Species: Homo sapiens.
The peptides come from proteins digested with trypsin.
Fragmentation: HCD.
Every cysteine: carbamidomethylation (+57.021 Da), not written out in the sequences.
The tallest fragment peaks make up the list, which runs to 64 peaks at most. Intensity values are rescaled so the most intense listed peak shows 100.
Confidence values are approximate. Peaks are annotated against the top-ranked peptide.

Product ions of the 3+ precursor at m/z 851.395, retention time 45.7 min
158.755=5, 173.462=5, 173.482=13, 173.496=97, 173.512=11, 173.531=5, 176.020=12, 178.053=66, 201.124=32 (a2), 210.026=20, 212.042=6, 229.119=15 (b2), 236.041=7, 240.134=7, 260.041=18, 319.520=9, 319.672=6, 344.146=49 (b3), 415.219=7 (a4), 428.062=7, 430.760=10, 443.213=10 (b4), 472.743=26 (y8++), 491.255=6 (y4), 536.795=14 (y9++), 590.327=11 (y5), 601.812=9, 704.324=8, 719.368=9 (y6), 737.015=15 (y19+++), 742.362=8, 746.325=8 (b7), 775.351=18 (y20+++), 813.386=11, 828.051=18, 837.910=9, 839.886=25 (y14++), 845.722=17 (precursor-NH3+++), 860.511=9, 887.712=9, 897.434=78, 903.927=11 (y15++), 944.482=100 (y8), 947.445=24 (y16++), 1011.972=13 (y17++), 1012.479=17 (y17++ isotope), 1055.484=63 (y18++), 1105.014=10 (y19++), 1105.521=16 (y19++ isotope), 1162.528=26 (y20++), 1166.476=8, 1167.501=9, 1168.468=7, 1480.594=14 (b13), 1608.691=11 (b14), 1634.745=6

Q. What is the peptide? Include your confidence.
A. DLDVSESKGCMEEKPQEVQTSR
Probability: 99%